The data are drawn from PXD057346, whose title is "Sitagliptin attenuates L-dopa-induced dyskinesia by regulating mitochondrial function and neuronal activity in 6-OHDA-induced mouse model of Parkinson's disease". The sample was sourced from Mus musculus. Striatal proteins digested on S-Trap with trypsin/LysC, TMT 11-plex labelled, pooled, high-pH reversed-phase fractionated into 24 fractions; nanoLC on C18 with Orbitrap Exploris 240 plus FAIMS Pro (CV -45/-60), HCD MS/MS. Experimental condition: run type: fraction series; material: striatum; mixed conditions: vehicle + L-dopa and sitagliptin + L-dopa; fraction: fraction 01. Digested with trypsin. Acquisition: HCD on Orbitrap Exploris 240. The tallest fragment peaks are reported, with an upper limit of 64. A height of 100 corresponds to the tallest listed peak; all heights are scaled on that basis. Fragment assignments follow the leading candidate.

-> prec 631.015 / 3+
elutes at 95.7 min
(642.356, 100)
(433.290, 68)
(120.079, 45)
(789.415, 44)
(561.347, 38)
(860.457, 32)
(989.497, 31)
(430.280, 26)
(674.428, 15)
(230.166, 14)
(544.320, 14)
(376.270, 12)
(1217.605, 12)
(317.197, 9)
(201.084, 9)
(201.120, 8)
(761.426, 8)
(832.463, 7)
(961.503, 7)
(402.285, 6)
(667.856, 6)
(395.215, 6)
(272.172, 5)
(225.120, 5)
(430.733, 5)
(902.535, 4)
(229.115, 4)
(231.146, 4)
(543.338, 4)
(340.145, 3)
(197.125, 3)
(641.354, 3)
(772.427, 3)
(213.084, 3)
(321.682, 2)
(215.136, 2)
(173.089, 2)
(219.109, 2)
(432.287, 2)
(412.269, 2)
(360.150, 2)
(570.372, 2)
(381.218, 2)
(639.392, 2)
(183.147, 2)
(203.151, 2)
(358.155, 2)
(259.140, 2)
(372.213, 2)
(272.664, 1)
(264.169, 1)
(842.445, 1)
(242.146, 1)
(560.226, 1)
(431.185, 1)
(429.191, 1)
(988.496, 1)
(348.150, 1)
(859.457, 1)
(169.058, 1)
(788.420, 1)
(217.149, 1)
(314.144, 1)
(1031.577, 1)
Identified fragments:
y1 +K(tmt)	376.270
y2 +G	433.290
y2++	217.149
y3 +Q	561.347
y4 +L	674.428
y6 +LD	902.535
y7 +E	1031.577
b1 +(tmt)-S	317.197
b2 +L	430.280
b4 +PD	642.356
b5 +F	789.415
b6 +A	860.457
b7 +E	989.497
b9 +LD	1217.605
y3-H2O	543.338
y3-NH3	544.320
y3-NH3++	272.664
y5-NH3	772.427
b2-H2O	412.269
b6-H2O	842.445
a2	402.285
a5	761.426
a6	832.463
a7	961.503
internal-AE-CO	173.089
internal-AE	201.084
internal-LD-CO	201.120
internal-PD	213.084
internal-FA	219.109
internal-LD	229.115
internal-LQ	242.146
internal-ELD-H2O	340.145
internal-FAE	348.150
internal-ELD	358.155
internal-PDF	360.150
internal-AELD	429.191
internal-PDFA	431.185
internal-PDFAE	560.226
imm. F	120.079
intact tag	230.166
Possible identities:
1. (tmt)-SLPDFAELDLQGK(tmt) (prob. 99%)
Mods: a TMT 6/10/11-plex tag on the N-terminus and a TMT 6/10/11-plex tag on K13
Chemical formula: C80[13C]8H141N17[15N]2O26
Calculated monoisotopic mass: 1890.0504 Da
Explained intensity: 90%
Bond coverage: 10 of 12
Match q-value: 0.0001
Observed mass: 1890.023 Da